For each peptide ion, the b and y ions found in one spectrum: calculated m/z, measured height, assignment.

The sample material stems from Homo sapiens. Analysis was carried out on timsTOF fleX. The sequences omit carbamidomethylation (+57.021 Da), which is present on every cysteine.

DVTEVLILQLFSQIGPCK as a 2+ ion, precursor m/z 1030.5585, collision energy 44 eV
445.19 816 b4
544.26 183 b5
574.30 619 y5
657.35 676 b6
770.43 999 b7
883.51 633 b8
936.46 661 y8
1177.60 689 y10
1271.72 563 b11
1486.82 408 b13

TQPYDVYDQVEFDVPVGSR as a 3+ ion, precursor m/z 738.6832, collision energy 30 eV
319.17 999 y3
515.29 885 y5
605.26 695 b5
614.36 594 y6
704.33 923 b6
729.39 620 y7
876.46 114 y8
1005.50 556 y9
1209.54 265 b10
1338.58 228 b11

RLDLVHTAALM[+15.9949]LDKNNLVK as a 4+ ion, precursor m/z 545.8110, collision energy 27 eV
385.22 505 b3
418.24 859 b7^2+
489.28 881 b9^2+
545.80 430 y9^2+
545.82 999 b10^2+
587.35 451 y5
597.37 462 b5
619.34 935 b11^2+
673.38 623 y12^2+
723.90 644 y13^2+
734.43 97 b6
792.43 419 y14^2+
830.47 97 y7
943.56 462 y8

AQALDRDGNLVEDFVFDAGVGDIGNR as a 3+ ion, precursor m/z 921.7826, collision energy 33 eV
346.18 382 y3
459.27 303 y4
527.77 763 b10^2+
560.77 853 y11^2+
631.32 640 y6
683.84 954 y13^2+
699.34 561 b13^2+
730.38 415 y7
770.38 528 b7
772.87 595 b14^2+
787.41 101 y8
822.40 999 b15^2+
855.41 786 y16^2+
858.44 528 y9
895.94 505 b16^2+
911.95 225 y17^2+
953.45 561 b17^2+
973.47 573 y10
988.97 595 b18^2+
1017.48 696 b19^2+
1067.02 427 b20^2+
1120.54 303 y11
1153.60 460 b11
1219.61 438 y12
1397.67 505 b13

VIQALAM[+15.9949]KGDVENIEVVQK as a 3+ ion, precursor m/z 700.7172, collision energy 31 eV
341.22 749 b3
374.24 999 y3
415.24 628 y7^2+
522.28 318 b10^2+
525.34 174 b5
586.81 447 y10^2+
596.38 590 b6
602.35 401 y5
636.34 151 b12^2+
679.37 401 y12^2+
715.43 144 y6
749.90 416 b14^2+
752.89 833 y13^2+
788.41 545 y14^2+
829.48 265 y7
844.95 454 y15^2+
880.47 772 y16^2+
944.50 764 y17^2+
958.52 288 y8
1001.04 318 y18^2+
1043.56 83 b10
1057.59 310 y9
1142.62 310 b11
1172.62 605 y10
1229.64 182 y11
1271.67 174 b12

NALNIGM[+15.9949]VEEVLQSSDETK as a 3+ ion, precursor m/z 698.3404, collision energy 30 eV
413.21 688 b4
492.23 272 y4
526.30 661 b5
579.26 571 y5
583.32 675 b6
666.29 402 y6
730.36 973 b7
784.36 934 y14^2+
794.35 700 y7
829.42 558 b8
907.44 597 y8
954.47 597 y17^2+
958.47 402 b9
1006.51 999 y9
1087.51 402 b10
1186.58 467 b11
1264.59 636 y11
1299.66 519 b12

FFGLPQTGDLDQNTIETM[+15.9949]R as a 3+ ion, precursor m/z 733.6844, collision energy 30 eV
295.14 760 b2
333.17 675 y5^2+
352.17 649 b3
423.20 470 y3
465.25 666 b4
504.74 879 y8^2+
552.24 452 y4
562.26 999 y9^2+
562.30 546 b5
665.33 871 y5
690.36 77 b6
704.82 521 y12^2+
766.38 709 y6
791.41 393 b7
848.43 521 b8
867.90 504 y15^2+
880.42 512 y7
924.44 478 y16^2+
952.95 384 y17^2+
963.46 196 b9
1008.48 265 y8
1076.54 77 b10
1123.50 154 y9
1191.57 350 b11
1319.63 85 b12
1433.67 427 b13

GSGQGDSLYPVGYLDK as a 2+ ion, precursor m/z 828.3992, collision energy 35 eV
375.22 90 y3
387.16 549 b5
502.19 486 b6
538.29 468 y4
589.22 594 b7
595.31 216 y5
694.38 261 y6
702.31 81 b8
791.43 999 y7
865.37 342 b9
954.49 459 y8
962.42 297 b10
1061.49 378 b11
1067.58 297 y9
1154.61 270 y10
1269.64 405 y11
1281.57 162 b13
1326.66 189 y12